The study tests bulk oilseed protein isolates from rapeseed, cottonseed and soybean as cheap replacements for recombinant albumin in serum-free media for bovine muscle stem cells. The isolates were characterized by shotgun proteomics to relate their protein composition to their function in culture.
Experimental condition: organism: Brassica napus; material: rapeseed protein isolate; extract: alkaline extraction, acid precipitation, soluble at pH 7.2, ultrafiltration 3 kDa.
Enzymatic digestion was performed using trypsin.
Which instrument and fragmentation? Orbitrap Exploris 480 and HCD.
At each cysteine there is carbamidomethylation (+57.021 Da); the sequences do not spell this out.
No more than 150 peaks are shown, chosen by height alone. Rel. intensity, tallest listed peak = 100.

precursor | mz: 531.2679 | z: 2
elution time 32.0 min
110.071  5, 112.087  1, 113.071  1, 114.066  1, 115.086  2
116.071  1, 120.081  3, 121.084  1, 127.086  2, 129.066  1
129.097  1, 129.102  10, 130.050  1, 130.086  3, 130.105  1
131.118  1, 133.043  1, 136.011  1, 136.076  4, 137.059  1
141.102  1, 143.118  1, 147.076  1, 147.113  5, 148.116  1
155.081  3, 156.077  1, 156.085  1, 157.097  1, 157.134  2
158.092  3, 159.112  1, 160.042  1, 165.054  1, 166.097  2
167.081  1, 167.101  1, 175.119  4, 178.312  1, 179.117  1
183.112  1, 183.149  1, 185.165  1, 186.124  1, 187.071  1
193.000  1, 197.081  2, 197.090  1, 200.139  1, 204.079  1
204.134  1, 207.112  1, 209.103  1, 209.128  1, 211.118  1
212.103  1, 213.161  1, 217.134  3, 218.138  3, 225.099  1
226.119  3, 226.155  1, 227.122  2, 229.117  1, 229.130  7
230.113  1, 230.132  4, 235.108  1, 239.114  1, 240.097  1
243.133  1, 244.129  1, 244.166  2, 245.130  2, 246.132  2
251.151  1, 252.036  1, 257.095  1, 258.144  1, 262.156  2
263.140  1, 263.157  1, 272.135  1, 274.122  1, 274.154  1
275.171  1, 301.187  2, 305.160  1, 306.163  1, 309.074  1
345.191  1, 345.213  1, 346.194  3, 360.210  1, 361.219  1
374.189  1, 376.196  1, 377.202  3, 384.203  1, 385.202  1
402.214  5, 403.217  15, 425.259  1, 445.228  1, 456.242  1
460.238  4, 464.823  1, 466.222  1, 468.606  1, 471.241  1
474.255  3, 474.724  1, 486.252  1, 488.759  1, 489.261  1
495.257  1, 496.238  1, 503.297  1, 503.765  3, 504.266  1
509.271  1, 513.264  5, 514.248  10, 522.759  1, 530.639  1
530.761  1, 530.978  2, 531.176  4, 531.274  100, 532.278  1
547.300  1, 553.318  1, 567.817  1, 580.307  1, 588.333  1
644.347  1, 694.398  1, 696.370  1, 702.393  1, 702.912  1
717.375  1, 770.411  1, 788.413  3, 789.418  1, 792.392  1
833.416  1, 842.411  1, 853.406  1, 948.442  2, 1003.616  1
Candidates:
* ICAESGVTPK | strong
Mods: only the fixed ones
Elemental formula: C44H76N12O16S
Theoretical neutral mass: 1060.5223 Da
Matched intensity: 11%
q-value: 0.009
Assignments: y1-H2O (129.102), y1 (147.113), y8 (788.413), y1-NH3 (130.086), y2 (244.166), y9 (948.442), b2 (274.122), y7 (717.375), y8 13C (789.418), y2-H2O (226.155), imm C(cam) (133.043), y6 (588.333), y3 (345.213), y9++ (474.724), y1-H2O 13C (130.105), y8-H2O (770.411), precursor-NH3++ (522.759), y5++ (251.151), y1 13C (148.116)